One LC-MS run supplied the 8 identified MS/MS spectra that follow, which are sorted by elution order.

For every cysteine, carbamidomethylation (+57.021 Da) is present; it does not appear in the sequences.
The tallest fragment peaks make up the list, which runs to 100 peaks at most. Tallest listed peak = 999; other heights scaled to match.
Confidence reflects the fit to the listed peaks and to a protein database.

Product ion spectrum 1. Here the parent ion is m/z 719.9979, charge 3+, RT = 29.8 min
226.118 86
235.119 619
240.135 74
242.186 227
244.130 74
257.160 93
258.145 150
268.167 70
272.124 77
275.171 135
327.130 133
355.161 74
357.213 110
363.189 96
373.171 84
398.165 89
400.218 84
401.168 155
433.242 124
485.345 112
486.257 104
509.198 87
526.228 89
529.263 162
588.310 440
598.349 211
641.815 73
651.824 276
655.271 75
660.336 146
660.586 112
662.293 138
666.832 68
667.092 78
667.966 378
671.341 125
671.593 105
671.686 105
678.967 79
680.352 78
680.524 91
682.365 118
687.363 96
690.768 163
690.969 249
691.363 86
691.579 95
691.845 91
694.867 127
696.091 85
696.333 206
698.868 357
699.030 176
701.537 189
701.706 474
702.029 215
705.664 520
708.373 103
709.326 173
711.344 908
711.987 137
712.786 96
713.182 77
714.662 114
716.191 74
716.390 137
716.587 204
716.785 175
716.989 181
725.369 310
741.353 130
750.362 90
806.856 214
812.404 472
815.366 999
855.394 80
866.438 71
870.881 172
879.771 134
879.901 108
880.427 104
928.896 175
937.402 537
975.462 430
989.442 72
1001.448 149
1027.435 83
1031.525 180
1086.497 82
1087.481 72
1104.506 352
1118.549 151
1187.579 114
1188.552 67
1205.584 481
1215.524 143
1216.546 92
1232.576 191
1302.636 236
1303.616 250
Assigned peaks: 275.17 y2 +QK; 588.31 y5 +GQQ; 725.37 y6 +H; 363.19 y6^2; 812.40 y7 +S; 975.46 y8 +Y; 1104.51 y9 +E; 1232.58 y10 +Q; 1303.62 y11 +A; 709.33 y12^2 +N; 815.37 y14^2 +PD; 937.40 y16^2 +DE; 1001.45 y17^2 +K; 667.97 y17^3; 400.22 b3 +(carb)-IKD; 529.26 b4 +E; 855.39 b7 +PDN; 257.16 y2-18; 258.15 y2-17; 1086.50 y9-18; 1087.48 y9-17; 806.86 y14-17^2; 870.88 y15-18^2; 928.90 y16-17^2; 268.17 b2-17; 327.13 internal PDN; 355.16 internal KDE-18; 373.17 internal KDE; 398.17 internal PDNA; 526.23 internal PDNAQ; 655.27 internal PDNAQE
Peptide: (carb)-IKDEPDNAQEYSHGQQQK (near certain, 99%)
Calculated monoisotopic mass: 2156.9723 Da
Precursor error: -0.2 ppm
Matched intensity: 38%
Organism: Homo sapiens

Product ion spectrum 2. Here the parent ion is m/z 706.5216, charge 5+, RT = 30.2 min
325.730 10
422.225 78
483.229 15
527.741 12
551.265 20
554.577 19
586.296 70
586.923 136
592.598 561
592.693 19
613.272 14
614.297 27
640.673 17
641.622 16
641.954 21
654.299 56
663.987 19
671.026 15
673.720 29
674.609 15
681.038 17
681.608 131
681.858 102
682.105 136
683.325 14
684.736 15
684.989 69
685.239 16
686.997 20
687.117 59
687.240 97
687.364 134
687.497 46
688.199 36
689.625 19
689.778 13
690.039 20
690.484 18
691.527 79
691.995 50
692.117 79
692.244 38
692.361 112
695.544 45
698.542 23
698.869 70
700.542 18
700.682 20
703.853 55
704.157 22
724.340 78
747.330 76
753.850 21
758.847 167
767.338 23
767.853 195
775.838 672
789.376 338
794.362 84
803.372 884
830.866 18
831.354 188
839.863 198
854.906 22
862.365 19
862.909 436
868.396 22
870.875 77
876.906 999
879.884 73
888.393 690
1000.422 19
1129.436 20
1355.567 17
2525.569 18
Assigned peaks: 422.23 y4; 551.27 y5 +E; 794.36 y7 +NE; 654.30 y11^2; 747.33 y13^2 +GE; 775.84 y14^2 +G; 839.86 y15^2 +Q; 888.39 y16^2 +P; 592.60 y16^3; 641.62 y17^3 +F; 586.30 b5; 614.30 b10^2; 724.34 b12^2 +YG; 483.23 b12^3; 767.85 b13^2 +S; 803.37 b14^2 +A; 876.91 b15^2 +F; 830.87 y15-18^2; 831.35 y15-17^2; 879.88 y16-17^2; 758.85 b13-18^2; 868.40 b15-17^2; 641.95 y17^3 isotope
Peptide: NLSRDNRQENYGSAFPQGGENRNENEESTSK picked at isotope +1 (very likely, 90%)
Calculated monoisotopic mass: 3526.5694 Da
Matched intensity: 64%
Organism: Homo sapiens

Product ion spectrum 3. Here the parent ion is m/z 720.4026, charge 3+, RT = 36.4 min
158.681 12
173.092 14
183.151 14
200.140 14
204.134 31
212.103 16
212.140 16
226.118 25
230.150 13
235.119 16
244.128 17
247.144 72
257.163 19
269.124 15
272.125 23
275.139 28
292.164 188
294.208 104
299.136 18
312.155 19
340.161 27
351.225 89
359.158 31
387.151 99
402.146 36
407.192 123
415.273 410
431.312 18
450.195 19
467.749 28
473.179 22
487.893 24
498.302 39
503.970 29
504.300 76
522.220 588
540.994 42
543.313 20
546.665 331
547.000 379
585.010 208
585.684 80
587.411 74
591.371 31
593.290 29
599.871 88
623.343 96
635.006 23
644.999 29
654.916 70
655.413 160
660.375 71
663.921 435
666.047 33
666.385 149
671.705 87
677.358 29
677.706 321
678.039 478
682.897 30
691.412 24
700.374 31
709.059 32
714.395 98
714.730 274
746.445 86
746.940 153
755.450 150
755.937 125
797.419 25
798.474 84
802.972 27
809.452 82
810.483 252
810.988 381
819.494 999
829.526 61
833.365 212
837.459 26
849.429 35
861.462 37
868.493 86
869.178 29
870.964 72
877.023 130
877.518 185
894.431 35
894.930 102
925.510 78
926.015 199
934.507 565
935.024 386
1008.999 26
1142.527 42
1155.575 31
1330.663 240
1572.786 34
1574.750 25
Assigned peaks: 431.31 y3 +RKK; 587.41 y4 +R; 294.21 y4^2; 829.53 y6 +IE; 415.27 y6^2; 663.92 y10^2; 819.49 y13^2 +PVD; 585.01 y14^3 +D; 934.51 y15^2 +D; 666.05 y16^3 +K; 292.16 b2 +YK; 407.19 b3 +D; 522.22 b4 +D; 833.37 b7 +PVD; 1330.66 b11; 1572.79 b13 +IE; 654.92 y10-18^2; 655.41 y10-17^2; 810.48 y13-18^2; 810.99 y13-17^2; 868.49 y14-17^2; 925.51 y15-18^2; 926.02 y15-17^2; 275.14 b2-17; 714.40 prec-18^3; 714.73 prec-17^3; 244.13 internal KD; 312.16 internal DPV; 359.16 internal KDD; 498.30 internal DLRL
Peptide: YKDDPVDLRLDIERRKK (very likely, 90%)
Calculated monoisotopic mass: 2158.1859 Da
Precursor error: +0.1 ppm
Matched intensity: 54%
Organism: Homo sapiens

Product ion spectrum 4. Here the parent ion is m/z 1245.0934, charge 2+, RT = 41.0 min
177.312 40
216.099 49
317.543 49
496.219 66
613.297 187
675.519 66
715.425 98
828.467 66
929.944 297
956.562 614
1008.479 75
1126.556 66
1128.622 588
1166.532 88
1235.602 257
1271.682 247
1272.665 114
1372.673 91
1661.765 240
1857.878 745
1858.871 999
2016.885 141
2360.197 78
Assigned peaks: 715.43 y7; 956.56 y10 +AGL; 1128.62 y12 +GD; 1372.67 y14 +ED; 1661.77 y16 +CE; 1857.88 y18 +PV; 1008.48 y20^2 +GT; 1166.53 y23^2 +SQT; 613.30 b7-18; 1235.60 prec-18^2; 216.10 internal SQ; 1858.87 y18 isotope
Peptide: GVSQTGTPVCEEDGDAGLGIRQGGK picked at isotope +1 (very likely, 90%)
Calculated monoisotopic mass: 2487.1660 Da
Matched intensity: 77%
Organism: Homo sapiens

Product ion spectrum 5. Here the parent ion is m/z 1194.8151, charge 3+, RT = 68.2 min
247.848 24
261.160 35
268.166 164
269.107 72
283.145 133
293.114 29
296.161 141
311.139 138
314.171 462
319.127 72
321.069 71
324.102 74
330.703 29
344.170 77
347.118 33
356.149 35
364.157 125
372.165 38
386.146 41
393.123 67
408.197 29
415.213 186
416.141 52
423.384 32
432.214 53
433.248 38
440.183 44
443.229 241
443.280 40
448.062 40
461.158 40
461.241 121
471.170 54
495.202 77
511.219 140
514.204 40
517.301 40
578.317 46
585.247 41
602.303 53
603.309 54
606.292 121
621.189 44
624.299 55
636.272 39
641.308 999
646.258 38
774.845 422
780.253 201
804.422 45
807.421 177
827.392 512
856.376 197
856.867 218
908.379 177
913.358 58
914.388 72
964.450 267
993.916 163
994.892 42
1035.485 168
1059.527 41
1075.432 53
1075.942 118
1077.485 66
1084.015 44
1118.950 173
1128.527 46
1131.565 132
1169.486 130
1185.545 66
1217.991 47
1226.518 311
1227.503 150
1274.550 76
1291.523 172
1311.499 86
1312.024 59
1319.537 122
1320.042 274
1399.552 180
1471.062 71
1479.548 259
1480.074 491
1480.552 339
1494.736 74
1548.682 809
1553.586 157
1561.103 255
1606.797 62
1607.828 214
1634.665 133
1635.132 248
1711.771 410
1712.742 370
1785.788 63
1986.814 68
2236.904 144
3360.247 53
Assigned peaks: 415.21 y3 +HMK; 641.31 y5 +PE; 827.39 y6 +W; 964.45 y7 +H; 1035.49 y8 +A; 1548.68 y12; 774.85 y12^2; 1711.77 y13 +Y; 856.38 y13^2; 1986.81 y15 +CD; 993.92 y15^2; 1075.43 y16^2 +Y; 2236.90 y17 +S; 1118.95 y17^2; 1169.49 y18^2 +T; 1226.52 y19^2 +N; 1319.54 y20^2 +W; 1399.55 y21^2 +C; 1479.55 y22^2 +C; 1561.10 y23^2 +Y; 1634.67 y24^2 +F; 314.17 b3 +EAI; 461.24 b4 +F; 624.30 b5 +Y; 1471.06 b22^2; 1217.99 y19-17^2; 296.16 b3-18; 443.23 b4-18; 606.29 b5-18; 433.25 a4; 261.16 internal IF; 269.11 internal HM; 283.15 internal FY-28; 311.14 internal FY; 321.07 internal CC; 324.10 internal YC; 347.12 internal CW; 461.16 internal CWN; 471.17 internal FYC; 495.20 internal PEHM; 585.25 internal PCQQA; 621.19 internal CCWN; 1075.94 y16^2 isotope; 1320.04 y20^2 isotope
Peptide: EAIFYCCWNTSYCDYPCQQAHWPEHMK picked at isotope +1 (very likely, 90%)
Calculated monoisotopic mass: 3580.4192 Da
Matched intensity: 61%
Organism: Homo sapiens

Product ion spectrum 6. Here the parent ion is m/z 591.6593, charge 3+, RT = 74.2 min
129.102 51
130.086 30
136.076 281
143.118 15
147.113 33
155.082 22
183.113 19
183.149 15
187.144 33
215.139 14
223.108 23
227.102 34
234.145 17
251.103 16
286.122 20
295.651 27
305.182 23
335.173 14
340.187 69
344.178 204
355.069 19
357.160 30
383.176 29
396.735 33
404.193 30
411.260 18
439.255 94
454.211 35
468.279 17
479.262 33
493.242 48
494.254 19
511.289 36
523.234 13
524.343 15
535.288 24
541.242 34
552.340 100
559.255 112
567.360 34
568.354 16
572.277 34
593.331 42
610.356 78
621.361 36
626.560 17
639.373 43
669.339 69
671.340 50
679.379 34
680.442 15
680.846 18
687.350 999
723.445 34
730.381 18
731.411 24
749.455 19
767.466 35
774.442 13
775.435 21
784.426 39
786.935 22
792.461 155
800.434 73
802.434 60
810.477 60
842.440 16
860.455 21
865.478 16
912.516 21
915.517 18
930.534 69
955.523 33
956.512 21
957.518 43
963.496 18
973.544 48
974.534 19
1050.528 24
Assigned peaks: 147.11 y1 +K; 234.15 y2 +S; 305.18 y3 +A; 493.24 y5 +GM; 295.65 y6^2 +P; 687.35 y7 +P; 344.18 y7^2; 800.43 y8 +L; 963.50 y9 +Y; 1050.53 y10 +S; 511.29 b4; 610.36 b5 +V; 723.45 b6 +I; 810.48 b7 +S; 973.54 b8 +Y; 129.10 y1-18; 130.09 y1-17; 669.34 y7-18; 335.17 y7-18^2; 679.38 y13-18^2; 593.33 b5-17; 792.46 b7-18; 396.74 b7-18^2; 955.52 b8-18; 956.51 b8-17; 155.08 internal PG; 223.11 internal SY-28; 227.10 internal PE; 251.10 internal SY; 286.12 internal PGM; 340.19 internal PEL; 357.16 internal PGMA; 383.18 internal PPGM; 439.26 internal PELV; 454.21 internal PPGMA; 541.24 internal PPGMAS; 552.34 internal PELVI; 639.37 internal PELVIS; 136.08 imm. Y
Peptide: (carb)-KPELVISYLPPGMASK (near certain, 99%)
Calculated monoisotopic mass: 1771.9542 Da
Precursor error: +1.0 ppm
Matched intensity: 74%
Organism: Homo sapiens

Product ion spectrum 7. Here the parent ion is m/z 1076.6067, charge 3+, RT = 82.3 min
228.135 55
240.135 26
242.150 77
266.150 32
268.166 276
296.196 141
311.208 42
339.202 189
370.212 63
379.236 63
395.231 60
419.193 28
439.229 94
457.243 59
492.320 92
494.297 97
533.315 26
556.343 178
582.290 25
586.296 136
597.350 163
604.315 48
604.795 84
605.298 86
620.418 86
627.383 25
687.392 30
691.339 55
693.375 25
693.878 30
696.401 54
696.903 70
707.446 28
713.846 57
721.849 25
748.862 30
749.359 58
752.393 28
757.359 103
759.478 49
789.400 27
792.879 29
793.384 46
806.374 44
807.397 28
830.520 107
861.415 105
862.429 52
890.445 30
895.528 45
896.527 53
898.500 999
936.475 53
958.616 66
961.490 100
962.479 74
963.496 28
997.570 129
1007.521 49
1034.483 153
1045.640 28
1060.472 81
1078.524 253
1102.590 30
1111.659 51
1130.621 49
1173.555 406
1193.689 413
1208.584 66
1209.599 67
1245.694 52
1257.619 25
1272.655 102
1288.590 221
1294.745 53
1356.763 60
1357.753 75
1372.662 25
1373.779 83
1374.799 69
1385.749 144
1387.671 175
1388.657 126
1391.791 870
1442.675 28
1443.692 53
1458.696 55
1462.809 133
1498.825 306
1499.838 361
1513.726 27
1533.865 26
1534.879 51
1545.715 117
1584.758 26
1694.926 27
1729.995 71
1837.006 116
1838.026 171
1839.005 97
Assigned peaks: 556.34 y6; 627.38 y7 +A; 898.50 y10 +PSS; 997.57 y11 +V; 1193.69 y13 +PV; 597.35 y13^2; 1294.75 y14 +T; 1391.79 y15 +P; 696.40 y15^2; 1462.81 y16 +A; 1533.87 y17 +A; 1730.00 y19 +PV; 242.15 b2 +(carb)-VV; 370.21 b3 +Q; 457.24 b4 +S; 604.32 b5 +F; 691.34 b6 +S; 1007.52 b9 +TSK; 1272.66 b12 +PPA; 1385.75 b13 +I; 693.38 b13^2; 1498.83 b14 +L; 1694.93 b16 +PV; 1837.01 b18 +AA; 1373.78 y15-18; 687.39 y15-18^2; 1534.88 y32-17^2; 439.23 b4-18; 586.30 b5-18; 861.42 b8-18; 1357.75 a13; 228.14 internal VQ; 240.14 internal AAP; 266.15 internal PPA; 268.17 internal PVA; 296.20 internal PVV; 339.20 internal PVAA; 379.24 internal PPAI; 395.23 internal PTPV; 492.32 internal PPAIL; 494.30 internal PTPVV; 693.88 b13^2 isotope; 696.90 y15^2 isotope; 1499.84 b14 isotope
Peptide: (carb)-VVQSFSTSKPPAILPVAAPTPVVPSSAPAAVAK (near certain, 99%)
Calculated monoisotopic mass: 3226.7965 Da
Precursor error: +0.5 ppm
Matched intensity: 61%
Organism: Homo sapiens

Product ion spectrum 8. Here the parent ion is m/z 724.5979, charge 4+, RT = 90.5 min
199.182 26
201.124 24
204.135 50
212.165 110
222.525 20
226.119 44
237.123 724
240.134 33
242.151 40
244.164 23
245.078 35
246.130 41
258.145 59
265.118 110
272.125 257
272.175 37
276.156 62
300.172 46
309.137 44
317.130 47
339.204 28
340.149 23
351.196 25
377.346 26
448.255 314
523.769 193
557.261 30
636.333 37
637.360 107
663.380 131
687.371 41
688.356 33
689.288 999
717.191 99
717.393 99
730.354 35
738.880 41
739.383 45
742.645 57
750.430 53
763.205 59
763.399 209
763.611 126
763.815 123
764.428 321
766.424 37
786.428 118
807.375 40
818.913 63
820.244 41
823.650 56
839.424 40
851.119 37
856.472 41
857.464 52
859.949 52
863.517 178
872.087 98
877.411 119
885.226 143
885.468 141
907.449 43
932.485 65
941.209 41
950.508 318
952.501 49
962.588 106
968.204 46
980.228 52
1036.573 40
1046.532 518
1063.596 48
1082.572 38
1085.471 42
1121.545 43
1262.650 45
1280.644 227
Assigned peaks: 204.14 y2 +GK; 448.26 y4 +PF; 663.38 y6 +SK; 764.43 y7 +T; 950.51 y8 +W; 1063.60 y9 +L; 1280.64 y11 +GC; 265.12 b2 +TY; 237.12 a2; 317.13 internal VGC
Peptide: TYQEFNHYLTSMVGCLWTSKPFGK picked at isotope +1 (very likely, 90%)
Calculated monoisotopic mass: 2893.3568 Da
Matched intensity: 28%
Organism: Homo sapiens

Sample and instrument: The sample comes from Homo sapiens. Sample details: strain: U2OS; treatment: hydroxyurea; time: 24 h; extract: His10-SUMO-2 conjugate purification (denaturing). Protein cleavage by trypsin. Method used for fragmentation: HCD.